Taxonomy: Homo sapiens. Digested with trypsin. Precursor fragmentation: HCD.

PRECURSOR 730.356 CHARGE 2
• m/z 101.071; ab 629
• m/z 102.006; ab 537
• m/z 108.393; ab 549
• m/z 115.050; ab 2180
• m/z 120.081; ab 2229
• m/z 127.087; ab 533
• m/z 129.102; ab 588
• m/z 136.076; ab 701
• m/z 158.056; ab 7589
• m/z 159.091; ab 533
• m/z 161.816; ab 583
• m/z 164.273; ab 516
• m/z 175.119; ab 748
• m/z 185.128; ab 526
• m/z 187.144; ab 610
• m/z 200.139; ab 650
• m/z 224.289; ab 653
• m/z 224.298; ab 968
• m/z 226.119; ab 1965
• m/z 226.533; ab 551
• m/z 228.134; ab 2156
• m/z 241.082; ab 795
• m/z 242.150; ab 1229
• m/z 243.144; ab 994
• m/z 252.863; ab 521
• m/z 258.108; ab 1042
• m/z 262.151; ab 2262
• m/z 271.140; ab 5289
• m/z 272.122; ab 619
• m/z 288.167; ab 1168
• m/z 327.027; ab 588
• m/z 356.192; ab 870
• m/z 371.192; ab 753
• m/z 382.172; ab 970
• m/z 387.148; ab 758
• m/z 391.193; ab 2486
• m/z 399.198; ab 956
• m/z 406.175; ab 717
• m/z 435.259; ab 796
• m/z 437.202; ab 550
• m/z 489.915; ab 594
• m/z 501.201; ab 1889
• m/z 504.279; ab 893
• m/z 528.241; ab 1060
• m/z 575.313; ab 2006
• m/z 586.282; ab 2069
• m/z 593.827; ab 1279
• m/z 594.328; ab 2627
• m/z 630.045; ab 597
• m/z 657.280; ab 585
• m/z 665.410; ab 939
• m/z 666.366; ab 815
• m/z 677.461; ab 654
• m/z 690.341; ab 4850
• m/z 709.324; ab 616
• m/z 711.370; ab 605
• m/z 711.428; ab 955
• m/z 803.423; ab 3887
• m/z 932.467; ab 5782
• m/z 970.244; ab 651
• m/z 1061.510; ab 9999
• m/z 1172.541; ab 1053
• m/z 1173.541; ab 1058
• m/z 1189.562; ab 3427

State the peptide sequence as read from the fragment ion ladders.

The precursor's neutral mass is 1458.697 Da, given m/z 730.356 and charge 2+.

We read the y series from the C-terminus, starting from water plus a proton (19.018):
y1 175.119: +156.101 = R
y2 262.151: +87.032 = S
y3 391.193: +129.042 = E
y4 504.279: +113.086 = L/I
y5 575.313: +71.034 = A
y6 690.341: +115.028 = D
y7 803.423: +113.082 = L/I
y8 932.467: +129.044 = E
y9 1061.510: +129.043 = E
y10 1189.562: +128.052 = Q
Last y ion to MH+: 270.14 = possibly N + R (order not shown)

The b series goes from the N-terminus, and its starting value is a proton (1.007):
b1 158.056: +157.049 = N with the terminal +43.01
b2 271.140: +113.084 = L/I
b3 399.198: +128.058 = Q
b4 528.241: +129.043 = E
b5 657.280: +129.039 = E

The peptide that matches is (+43.01)-NLQEEIDALESR, with a calculated mass of 1458.695 Da. The steps do not tell L from I, so the letters chosen there are not shown by the ladders.

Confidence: near certain, 99%
Peak labels: 101.071 [Imm-Q] | 158.056 [b1+] | 175.119 [y1+] | 185.128 [int. AL] | 242.150 [int. LQ] | 243.144 [a2+] | 258.108 [int. QE] | 262.151 [y2+] | 271.140 [b2+] | 371.192 [int. LQE] | 382.172 [b3-NH3+] | 387.148 [int. QEE] | 391.193 [y3+] | 399.198 [b3+] | 504.279 [y4+] | 528.241 [b4+] | 575.313 [y5+] | 586.282 [y10-H2O++] | 657.280 [b5+] | 690.341 [y6+] | 803.423 [y7+] | 932.467 [y8+] | 1061.510 [y9+] | 1172.541 [y10-NH3+] | 1173.541 [y10-NH3+ iso1] | 1189.562 [y10+]